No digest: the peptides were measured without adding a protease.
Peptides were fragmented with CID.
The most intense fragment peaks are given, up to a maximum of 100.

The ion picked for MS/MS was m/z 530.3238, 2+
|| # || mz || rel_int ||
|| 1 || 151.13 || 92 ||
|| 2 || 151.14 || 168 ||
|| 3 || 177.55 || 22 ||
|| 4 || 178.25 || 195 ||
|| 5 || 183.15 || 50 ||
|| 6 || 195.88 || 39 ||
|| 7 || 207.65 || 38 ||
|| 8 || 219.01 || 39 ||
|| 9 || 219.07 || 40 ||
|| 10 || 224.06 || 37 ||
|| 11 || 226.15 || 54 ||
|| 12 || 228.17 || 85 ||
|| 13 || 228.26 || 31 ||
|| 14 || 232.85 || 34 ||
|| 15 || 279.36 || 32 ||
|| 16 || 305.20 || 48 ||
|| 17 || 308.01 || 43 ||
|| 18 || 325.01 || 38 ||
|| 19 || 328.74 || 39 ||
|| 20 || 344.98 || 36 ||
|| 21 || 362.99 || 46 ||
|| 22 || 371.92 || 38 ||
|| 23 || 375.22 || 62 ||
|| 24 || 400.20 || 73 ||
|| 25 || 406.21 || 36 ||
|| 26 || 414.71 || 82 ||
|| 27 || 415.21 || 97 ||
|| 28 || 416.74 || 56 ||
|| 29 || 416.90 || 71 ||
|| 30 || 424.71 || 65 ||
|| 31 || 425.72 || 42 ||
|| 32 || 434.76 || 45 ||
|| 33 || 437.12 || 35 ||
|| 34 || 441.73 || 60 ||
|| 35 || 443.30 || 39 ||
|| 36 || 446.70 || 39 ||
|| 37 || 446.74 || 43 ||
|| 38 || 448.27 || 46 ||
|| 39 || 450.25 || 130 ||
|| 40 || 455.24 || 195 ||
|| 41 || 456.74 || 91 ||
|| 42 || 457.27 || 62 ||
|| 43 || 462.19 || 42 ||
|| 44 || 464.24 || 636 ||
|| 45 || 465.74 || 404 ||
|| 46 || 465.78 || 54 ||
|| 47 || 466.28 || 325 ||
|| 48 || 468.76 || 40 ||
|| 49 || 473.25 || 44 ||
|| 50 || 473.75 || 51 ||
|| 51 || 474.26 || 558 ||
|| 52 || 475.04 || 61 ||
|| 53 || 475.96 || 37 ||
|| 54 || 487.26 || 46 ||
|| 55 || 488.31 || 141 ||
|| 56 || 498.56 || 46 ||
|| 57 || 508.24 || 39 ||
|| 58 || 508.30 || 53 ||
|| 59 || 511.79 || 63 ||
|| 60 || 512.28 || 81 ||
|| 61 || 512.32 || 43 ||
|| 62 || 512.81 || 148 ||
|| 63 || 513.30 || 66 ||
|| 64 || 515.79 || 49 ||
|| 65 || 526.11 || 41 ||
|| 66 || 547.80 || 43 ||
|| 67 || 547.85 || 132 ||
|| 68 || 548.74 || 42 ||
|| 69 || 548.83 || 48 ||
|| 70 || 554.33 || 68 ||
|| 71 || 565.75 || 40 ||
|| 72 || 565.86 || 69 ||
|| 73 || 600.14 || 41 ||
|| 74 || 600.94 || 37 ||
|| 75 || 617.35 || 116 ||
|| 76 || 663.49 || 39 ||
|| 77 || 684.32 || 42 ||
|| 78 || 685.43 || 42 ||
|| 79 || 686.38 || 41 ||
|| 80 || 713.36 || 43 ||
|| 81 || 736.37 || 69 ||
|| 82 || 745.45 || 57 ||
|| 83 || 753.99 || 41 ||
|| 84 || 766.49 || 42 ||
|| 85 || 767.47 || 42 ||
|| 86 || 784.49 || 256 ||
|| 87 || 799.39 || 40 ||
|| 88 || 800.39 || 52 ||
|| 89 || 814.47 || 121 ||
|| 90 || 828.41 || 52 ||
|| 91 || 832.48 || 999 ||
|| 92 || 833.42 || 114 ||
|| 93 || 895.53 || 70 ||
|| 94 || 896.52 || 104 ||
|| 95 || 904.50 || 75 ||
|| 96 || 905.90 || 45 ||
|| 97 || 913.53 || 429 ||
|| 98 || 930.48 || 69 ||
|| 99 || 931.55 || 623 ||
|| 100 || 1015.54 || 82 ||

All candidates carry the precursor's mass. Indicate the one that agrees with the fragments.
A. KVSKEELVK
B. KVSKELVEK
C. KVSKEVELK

Option B. The b and y ion matches total 12 for A, 14 for B and 11 for C.

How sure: 0.99
Interpreted peaks: {"b2": 228.17, "y3": 375.22, "y7(2+)": 416.74, "b4": 443.30, "b8-H2O(2+)": 448.27, "b8(2+)": 457.27, "y8(2+)": 466.28, "y4": 488.31, "b5-H2O": 554.33, "y5": 617.35, "b6": 685.43, "y6": 745.45, "b7-H2O": 766.49, "b7-NH3": 767.47, "b7": 784.49, "y7-H2O": 814.47, "y7": 832.48, "b8-H2O": 895.53, "b8-NH3": 896.52, "b8": 913.53, "y8": 931.55}